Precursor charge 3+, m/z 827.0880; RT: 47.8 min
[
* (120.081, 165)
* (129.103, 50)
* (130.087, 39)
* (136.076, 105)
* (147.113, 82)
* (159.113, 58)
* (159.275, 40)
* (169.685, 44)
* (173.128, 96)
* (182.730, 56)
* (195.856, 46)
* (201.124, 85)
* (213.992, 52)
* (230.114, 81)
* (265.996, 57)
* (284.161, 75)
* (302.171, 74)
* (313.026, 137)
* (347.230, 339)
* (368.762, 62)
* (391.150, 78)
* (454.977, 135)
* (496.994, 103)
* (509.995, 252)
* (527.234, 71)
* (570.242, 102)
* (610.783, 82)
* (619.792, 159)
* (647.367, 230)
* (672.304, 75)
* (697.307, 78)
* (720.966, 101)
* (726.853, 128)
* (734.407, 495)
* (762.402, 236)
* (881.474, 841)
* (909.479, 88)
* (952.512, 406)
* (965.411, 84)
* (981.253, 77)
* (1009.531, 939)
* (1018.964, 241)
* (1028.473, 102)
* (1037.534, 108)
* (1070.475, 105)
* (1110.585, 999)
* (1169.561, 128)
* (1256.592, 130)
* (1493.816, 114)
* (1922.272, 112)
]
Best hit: VSSDTASHTPSVSITGAFSNSVSLK
Conf.: probable
Mods: none
Formula: C105H171N29O40
Theoretical neutral mass: 2478.2238 Da
Mass error: +7.4 ppm
Matched intensity: 69%
Backbone bonds with an ion: 11 of 24
Protein: Uncharacterized protein C19orf44 (C19orf44, Q9H6X5)
Taxon: Homo sapiens
Observed mass: 2478.242 Da
Order not fixed by the main ion series: V1-S11, N20-V22, S23-L24
Annotation:
[
* (120.081, 165) (imm F)
* (129.103, 50) (y1-H2O)
* (130.087, 39) (y1-NH3)
* (136.076, 105) (unassigned)
* (147.113, 82) (y1)
* (159.113, 58) (a2)
* (159.275, 40) (unassigned)
* (169.685, 44) (unassigned)
* (173.128, 96) (internal-SI-CO)
* (182.730, 56) (unassigned)
* (195.856, 46) (unassigned)
* (201.124, 85) (internal-SI)
* (213.992, 52) (unassigned)
* (230.114, 81) (internal-TGA)
* (265.996, 57) (unassigned)
* (284.161, 75) (internal-PSV)
* (302.171, 74) (internal-SIT)
* (313.026, 137) (unassigned)
* (347.230, 339) (y3)
* (368.762, 62) (unassigned)
* (391.150, 78) (internal-SSDT)
* (454.977, 135) (unassigned)
* (496.994, 103) (unassigned)
* (509.995, 252) (unassigned)
* (527.234, 71) (unassigned)
* (570.242, 102) (unassigned)
* (610.783, 82) (unassigned)
* (619.792, 159) (b13-H2O++)
* (647.367, 230) (y6)
* (672.304, 75) (unassigned)
* (697.307, 78) (unassigned)
* (720.966, 101) (unassigned)
* (726.853, 128) (b15-H2O++)
* (734.407, 495) (y7)
* (762.402, 236) (unassigned)
* (881.474, 841) (y8)
* (909.479, 88) (unassigned)
* (952.512, 406) (y9)
* (965.411, 84) (unassigned)
* (981.253, 77) (unassigned)
* (1009.531, 939) (y10)
* (1018.964, 241) (unassigned)
* (1028.473, 102) (unassigned)
* (1037.534, 108) (y21-NH3++)
* (1070.475, 105) (b11)
* (1110.585, 999) (y11)
* (1169.561, 128) (b12)
* (1256.592, 130) (b13)
* (1493.816, 114) (unassigned)
* (1922.272, 112) (unassigned)
]

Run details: The sample was taken from Homo sapiens. Fragmented by HCD.